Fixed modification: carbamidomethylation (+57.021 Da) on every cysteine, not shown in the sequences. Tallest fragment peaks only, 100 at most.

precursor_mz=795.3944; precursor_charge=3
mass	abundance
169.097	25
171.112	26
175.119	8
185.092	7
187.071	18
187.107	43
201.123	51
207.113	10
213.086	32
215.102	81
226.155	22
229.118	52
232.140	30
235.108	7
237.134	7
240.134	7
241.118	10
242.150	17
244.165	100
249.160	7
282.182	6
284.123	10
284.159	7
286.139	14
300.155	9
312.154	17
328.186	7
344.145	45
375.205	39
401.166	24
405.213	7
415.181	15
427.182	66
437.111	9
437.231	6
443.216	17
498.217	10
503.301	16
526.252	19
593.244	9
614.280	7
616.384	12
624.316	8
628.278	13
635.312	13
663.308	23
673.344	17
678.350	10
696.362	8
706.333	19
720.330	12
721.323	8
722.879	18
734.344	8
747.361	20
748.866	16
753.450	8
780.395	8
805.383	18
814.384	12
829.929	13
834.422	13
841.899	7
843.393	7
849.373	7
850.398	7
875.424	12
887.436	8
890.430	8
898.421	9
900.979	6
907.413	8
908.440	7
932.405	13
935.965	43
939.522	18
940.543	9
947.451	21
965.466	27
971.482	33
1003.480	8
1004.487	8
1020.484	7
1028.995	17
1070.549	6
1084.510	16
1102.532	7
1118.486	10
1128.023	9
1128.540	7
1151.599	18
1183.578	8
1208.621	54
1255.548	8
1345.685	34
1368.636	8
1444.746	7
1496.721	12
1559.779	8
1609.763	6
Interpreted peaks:
mz,ion
244.165,y2+ +PK
375.205,y3+ +M
503.301,y4+ +K
616.384,y5+ +L
753.450,y6+ +H
939.522,y7+ +W
1151.599,y9+ +PD
1208.621,y10+ +G
1345.685,y11+ +H
673.344,y11++
1444.746,y12+ +V
722.879,y12++
1559.779,y13+ +D
780.395,y13++
829.929,y14++ +V
887.436,y15++ +D
935.965,y16++ +P
971.482,y17++ +A
1028.995,y18++ +D
215.102,b2+ +VD
328.186,b3+ +I
443.216,b4+ +D
226.155,y2-H2O+
1020.484,y18-NH3++
187.107,a2+
284.123,internal-DAP
300.155,internal-IDA
312.154,internal-PDV
344.145,internal-DID
415.181,internal-DIDA
427.182,internal-PDVD
437.231,internal-WHL
526.252,internal-PDVDV
663.308,internal-PDVDVH
First choice: VDIDAPDVDVHGPDWHLKMPK
Conf.: fair, 70%
Competing matches: VDIN(deam)APDVDVHGPDWHLKMPK (speculative, 20%)
Different peptides fit this precursor.

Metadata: The sample under study is from Homo sapiens. Conditions of this sample: clinical group: rheumatoid arthritis; material: CD14+ monocytes; method: LC-MS/MS Q Exactive. enzyme=trypsin. Fragmentation was carried out by HCD.